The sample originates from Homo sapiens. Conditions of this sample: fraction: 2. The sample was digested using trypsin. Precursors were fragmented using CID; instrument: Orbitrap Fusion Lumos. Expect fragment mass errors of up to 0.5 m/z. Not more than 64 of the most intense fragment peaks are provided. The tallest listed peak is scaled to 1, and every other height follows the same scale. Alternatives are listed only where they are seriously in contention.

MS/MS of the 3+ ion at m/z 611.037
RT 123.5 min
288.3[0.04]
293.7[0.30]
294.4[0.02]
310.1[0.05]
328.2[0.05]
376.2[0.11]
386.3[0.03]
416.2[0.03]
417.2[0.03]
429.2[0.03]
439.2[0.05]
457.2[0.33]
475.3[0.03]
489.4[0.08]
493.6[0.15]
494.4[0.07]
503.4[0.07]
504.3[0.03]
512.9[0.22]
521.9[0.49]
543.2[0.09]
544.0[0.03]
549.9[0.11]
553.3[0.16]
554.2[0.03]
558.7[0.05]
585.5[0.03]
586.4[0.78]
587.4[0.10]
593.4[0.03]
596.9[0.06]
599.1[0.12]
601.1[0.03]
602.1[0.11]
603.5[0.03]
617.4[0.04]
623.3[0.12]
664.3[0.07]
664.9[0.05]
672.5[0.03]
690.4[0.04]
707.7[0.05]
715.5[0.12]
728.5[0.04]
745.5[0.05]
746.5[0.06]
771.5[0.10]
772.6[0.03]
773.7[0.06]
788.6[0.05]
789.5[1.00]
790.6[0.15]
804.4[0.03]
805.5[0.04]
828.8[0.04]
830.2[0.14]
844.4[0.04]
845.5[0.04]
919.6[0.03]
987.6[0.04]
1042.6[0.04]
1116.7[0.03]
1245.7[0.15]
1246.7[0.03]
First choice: [TMT6plex]-LFLSVPTEEPLK[TMT6plex]
Confidence: 0.99
Next best: none
Modified residues: a TMT 6/10/11-plex tag on the N-terminus and a TMT 6/10/11-plex tag on K12
Molecular formula: C81[13C]8H145N15[15N]2O23
Monoisotopic mass: 1830.0908 Da
Intensity explained: 63%
From protein: GRAM domain-containing protein 2B (GRAMD2B, Q96HH9)
Position in protein: 115-126
Taxon: Homo sapiens
Observed mass: 1830.089 Da
Order taken from the database: L1-L3, P6-T7
Peak annotations:
293.7 → y3^2
376.2 → y1
489.4 → y2
512.9 → y7-H2O^2
521.9 → y7^2
549.9 → b8-H2O^2
585.5 → b3-H2O
586.4 → y3
587.4 → y3 M+1
603.5 → b3
623.3 → b9^2
690.4 → b4
715.5 → y4
728.5 → b11^2
771.5 → b5-H2O
772.6 → b5-H2O M+1
789.5 → b5
790.6 → b5 M+1
844.4 → y5
987.6 → b7
1042.6 → y7
1116.7 → b8
1245.7 → b9
1246.7 → b9 M+1